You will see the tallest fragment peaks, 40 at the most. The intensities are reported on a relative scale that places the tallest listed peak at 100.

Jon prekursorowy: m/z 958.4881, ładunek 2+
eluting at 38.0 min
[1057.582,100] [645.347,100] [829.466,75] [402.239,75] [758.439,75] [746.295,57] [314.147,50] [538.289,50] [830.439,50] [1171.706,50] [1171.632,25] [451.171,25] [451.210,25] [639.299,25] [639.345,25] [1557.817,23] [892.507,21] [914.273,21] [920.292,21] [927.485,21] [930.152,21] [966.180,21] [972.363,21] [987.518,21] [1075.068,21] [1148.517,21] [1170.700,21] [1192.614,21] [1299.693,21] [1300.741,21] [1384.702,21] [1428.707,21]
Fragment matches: 402.239 = y4, 645.347 = y7, 758.439 = y8, 829.466 = y9, 1057.582 = y11, 1299.693 = y13, 1557.817 = y15, 746.295 = b6
Potential peptides:
#1 VVC[Carbamidomethyl]EEELVEAIATATGPK | probable, 90%
PTMs: carbamidomethylation on C3 | Precursor error: +0.4 ppm | Intensity explained: 45% | Bond coverage: 8 of 17 | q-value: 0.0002 | Protein match: pyruvate decarboxylase (LOC101497155, A0A1S2XPC9) | Residues: 548-565 | Observed mass: 1914.962 Da

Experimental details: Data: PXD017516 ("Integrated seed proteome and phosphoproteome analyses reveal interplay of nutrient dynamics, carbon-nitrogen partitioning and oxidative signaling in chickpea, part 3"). Organism(s): Cicer arietinum. Phosphoproteome study of chickpea seeds across three sequential developmental phases (nutrient synthesis, accumulation and utilization), spanning the photoheterotrophic developing seed to mature and germinating seeds. TiO2-enriched phosphopeptides from each phase were analysed in triplicate. Sample conditions: material: seed; extract: TiO2 phosphopeptide enrichment. Cleavage enzyme: trypsin. These spectra were measured on TripleTOF 6600.